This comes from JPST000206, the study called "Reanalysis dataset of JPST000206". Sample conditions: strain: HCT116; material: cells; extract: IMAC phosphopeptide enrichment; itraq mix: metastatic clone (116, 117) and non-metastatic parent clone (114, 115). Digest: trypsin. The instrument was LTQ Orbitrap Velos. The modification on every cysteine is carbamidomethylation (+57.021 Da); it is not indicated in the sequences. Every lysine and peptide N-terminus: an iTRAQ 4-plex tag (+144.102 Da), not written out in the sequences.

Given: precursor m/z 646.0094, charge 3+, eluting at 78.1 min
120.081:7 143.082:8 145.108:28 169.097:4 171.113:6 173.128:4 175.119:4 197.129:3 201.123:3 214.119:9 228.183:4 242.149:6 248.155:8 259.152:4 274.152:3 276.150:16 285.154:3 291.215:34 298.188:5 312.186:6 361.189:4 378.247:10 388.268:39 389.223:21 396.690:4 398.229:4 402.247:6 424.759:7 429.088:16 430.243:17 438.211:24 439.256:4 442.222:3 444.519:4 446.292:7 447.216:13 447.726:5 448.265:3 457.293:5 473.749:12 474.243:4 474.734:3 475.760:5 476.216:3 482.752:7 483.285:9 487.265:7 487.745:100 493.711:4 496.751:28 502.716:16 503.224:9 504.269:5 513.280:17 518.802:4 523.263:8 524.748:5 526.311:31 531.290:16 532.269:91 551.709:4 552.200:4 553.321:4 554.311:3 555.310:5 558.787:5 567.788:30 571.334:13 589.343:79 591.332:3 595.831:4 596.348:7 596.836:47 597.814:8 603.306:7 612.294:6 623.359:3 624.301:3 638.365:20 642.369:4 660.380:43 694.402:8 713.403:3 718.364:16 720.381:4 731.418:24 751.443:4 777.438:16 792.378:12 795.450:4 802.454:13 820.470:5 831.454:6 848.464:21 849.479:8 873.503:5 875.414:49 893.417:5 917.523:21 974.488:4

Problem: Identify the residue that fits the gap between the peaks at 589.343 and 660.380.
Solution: Difference 71.037, in line with alanine (A) (residue mass 71.037).

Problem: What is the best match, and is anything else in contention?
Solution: LAGAS[+79.9663]PATVAAAAAGSGPK [confident]

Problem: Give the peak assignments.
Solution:
- tag ion, 145.108
- int. AAA, 214.119
- int. VAA, 242.149
- int. AAAA, 285.154
- y1, 291.215
- y2, 388.268
- b4, 457.293
- b5-H3PO4, 526.311
- y5-H2O, 571.334
- y5, 589.343
- b6-H3PO4, 623.359
- y6-H2O, 642.369
- y6, 660.380
- b7-H3PO4, 694.402
- y7-H2O, 713.403
- y7, 731.418
- b7, 792.378
- b8-H3PO4, 795.450
- y8, 802.454
- b8-H2O, 875.414
- b9-H2O, 974.488